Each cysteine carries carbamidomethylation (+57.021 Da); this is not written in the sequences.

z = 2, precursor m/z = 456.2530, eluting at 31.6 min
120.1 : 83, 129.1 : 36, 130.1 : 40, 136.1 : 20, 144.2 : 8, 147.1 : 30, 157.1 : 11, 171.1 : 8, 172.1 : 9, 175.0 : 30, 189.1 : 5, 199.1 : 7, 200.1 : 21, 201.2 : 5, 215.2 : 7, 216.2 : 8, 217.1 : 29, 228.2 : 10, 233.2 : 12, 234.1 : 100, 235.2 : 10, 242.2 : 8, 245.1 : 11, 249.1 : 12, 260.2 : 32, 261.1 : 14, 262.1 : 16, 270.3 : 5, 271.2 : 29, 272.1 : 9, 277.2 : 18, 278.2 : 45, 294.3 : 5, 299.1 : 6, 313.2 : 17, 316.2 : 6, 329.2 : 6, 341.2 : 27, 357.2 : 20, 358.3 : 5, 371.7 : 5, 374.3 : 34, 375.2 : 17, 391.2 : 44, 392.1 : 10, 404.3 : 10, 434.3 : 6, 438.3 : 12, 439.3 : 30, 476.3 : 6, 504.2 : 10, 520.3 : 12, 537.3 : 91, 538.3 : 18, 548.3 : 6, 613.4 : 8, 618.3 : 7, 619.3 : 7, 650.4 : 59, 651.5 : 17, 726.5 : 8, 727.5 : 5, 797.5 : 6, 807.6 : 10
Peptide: NFLYNLK (prob. 99%)
Modified residues: none; Molecular formula: C44H66N10O11; Theoretical neutral mass: 910.4913 Da; Precursor mass error: +0.2 ppm; Explained intensity: 52%; Bonds covered: 6 of 6; Source protein: Protein HflK (hflK, P57631); Measured neutral mass: 910.491 Da; Residues whose order the peaks leave open: none
Assignments:
120.1 : 83 = immonium F, 129.1 : 36 = y1-H2O, 130.1 : 40 = y1-NH3, 136.1 : 20 = immonium Y, 144.2 : 8 = ?, 147.1 : 30 = y1, 157.1 : 11 = ?, 171.1 : 8 = ?, 172.1 : 9 = ?, 175.0 : 30 = ?, 189.1 : 5 = ?, 199.1 : 7 = ?, 200.1 : 21 = ?, 201.2 : 5 = ?, 215.2 : 7 = ?, 216.2 : 8 = ?, 217.1 : 29 = ?, 228.2 : 10 = ?, 233.2 : 12 = ?, 234.1 : 100 = a2, 235.2 : 10 = ?, 242.2 : 8 = y2-H2O, 245.1 : 11 = b2-NH3, 249.1 : 12 = ?, 260.2 : 32 = y2, 261.1 : 14 = ?, 262.1 : 16 = b2, 270.3 : 5 = ?, 271.2 : 29 = ?, 272.1 : 9 = ?, 277.2 : 18 = ?, 278.2 : 45 = ?, 294.3 : 5 = ?, 299.1 : 6 = ?, 313.2 : 17 = ?, 316.2 : 6 = ?, 329.2 : 6 = ?, 341.2 : 27 = ?, 357.2 : 20 = b3-H2O, 358.3 : 5 = ?, 371.7 : 5 = ?, 374.3 : 34 = y3, 375.2 : 17 = b3, 391.2 : 44 = ?, 392.1 : 10 = ?, 404.3 : 10 = ?, 434.3 : 6 = ?, 438.3 : 12 = ?, 439.3 : 30 = ?, 476.3 : 6 = ?, 504.2 : 10 = ?, 520.3 : 12 = b4-H2O or y4-NH3, 537.3 : 91 = y4, 538.3 : 18 = ?, 548.3 : 6 = ?, 613.4 : 8 = ?, 618.3 : 7 = ?, 619.3 : 7 = ?, 650.4 : 59 = y5, 651.5 : 17 = y5 iso1, 726.5 : 8 = ?, 727.5 : 5 = ?, 797.5 : 6 = y6, 807.6 : 10 = ?

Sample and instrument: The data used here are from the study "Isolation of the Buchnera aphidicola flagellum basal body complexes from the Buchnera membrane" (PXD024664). The sample was obtained from Buchnera aphidicola str. APS (Acyrthosiphon pisum). Experimental condition: strain: APS (symbiont of Acyrthosiphon pisum); material: Buchnera cells isolated from pea aphids; host: Acyrthosiphon pisum line LSR1, 4th instar. Protease: trypsin. The mass spectrometer was Orbitrap Fusion. Low-resolution MS/MS; allow 0.5 m/z on fragment masses.